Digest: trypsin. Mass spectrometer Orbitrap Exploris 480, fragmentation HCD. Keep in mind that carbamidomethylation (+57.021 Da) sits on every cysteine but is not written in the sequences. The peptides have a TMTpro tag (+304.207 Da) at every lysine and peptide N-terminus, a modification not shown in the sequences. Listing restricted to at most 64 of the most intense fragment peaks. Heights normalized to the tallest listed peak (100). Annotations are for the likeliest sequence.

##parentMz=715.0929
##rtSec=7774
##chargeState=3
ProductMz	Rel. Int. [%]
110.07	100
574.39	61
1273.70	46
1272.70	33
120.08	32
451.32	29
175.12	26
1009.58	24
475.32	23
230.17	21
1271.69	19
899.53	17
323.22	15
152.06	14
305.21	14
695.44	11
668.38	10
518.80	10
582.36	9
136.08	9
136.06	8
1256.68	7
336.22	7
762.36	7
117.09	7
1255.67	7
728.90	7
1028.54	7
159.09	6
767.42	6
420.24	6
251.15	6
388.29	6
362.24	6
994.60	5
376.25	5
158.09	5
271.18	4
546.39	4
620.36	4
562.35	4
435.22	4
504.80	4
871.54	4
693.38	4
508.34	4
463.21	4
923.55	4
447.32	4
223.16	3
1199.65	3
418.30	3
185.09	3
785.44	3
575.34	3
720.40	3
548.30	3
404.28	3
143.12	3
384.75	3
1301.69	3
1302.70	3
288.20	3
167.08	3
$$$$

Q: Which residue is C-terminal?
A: Residue: lysine (K).

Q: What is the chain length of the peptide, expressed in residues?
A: Length: 14 residues.

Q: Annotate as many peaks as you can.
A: 110.07 (imm H) | 223.16 (internal HL-CO) | 251.15 (internal HL) | 305.21 (cleaved tag) | 362.24 (b1) | 447.32 (a2) | 451.32 (y1) | 463.21 (internal PPMH) | 475.32 (b2) | 518.80 (b7^2) | 546.39 (a3) | 574.39 (b3) | 575.34 (b8^2) | 582.36 (y2) | 668.38 (b10^2) | 695.44 (y3) | 785.44 (y11^2) | 871.54 (a6) | 899.53 (b6) | 923.55 (y5) | 994.60 (y6)

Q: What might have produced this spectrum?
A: GLVPPMHLADILMK - very strong

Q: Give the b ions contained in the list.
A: b1, b2, b3, b6, b7, b8 and b10.